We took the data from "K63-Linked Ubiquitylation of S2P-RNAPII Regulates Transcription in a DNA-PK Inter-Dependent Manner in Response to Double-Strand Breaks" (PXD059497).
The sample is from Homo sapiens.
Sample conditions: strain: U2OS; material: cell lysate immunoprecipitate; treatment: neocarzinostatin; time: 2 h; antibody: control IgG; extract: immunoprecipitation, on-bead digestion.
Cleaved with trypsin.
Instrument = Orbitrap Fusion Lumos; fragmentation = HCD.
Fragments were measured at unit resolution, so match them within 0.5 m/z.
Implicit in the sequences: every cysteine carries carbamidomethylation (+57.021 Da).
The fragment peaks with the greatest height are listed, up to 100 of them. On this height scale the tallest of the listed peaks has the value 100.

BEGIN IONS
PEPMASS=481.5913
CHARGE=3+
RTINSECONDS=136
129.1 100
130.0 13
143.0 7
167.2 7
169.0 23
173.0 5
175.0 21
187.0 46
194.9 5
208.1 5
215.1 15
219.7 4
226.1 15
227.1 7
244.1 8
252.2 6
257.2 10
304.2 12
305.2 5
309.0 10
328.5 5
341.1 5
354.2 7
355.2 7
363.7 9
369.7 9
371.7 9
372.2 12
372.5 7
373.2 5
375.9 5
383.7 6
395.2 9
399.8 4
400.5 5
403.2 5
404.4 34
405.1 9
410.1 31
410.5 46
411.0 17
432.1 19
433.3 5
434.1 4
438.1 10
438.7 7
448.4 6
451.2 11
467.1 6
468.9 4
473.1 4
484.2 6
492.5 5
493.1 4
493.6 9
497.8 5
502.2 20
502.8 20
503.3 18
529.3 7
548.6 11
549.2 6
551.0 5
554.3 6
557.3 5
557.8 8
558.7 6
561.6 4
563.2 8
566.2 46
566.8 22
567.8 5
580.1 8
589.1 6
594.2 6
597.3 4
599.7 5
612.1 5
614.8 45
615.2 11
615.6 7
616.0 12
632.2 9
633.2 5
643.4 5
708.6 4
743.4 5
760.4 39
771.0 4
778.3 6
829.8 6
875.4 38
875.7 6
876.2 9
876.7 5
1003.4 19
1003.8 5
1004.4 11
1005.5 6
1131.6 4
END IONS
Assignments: 187.0 = a2, 566.2 = y9++, 410.5 = y10+++, 614.8 = y10++, 760.4 = y6, 875.4 = y7, 175.0 = y1, 502.2 = y8++, 432.1 = y3, 1003.4 = y8, 215.1 = b2, 304.2 = y2, 438.1 = y7++, 632.2 = y5, 433.3 = y3 isotope, 1131.6 = y9
Best match: VDPKKDQEAKER
Confidence in the match: 99%
Cleavages seen: 9 of 11; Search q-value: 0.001; Protein match: Large ribosomal subunit protein mL40 (MRPL40, Q9NQ50); Protein's organism: Homo sapiens; Measured neutral mass: 1441.752 Da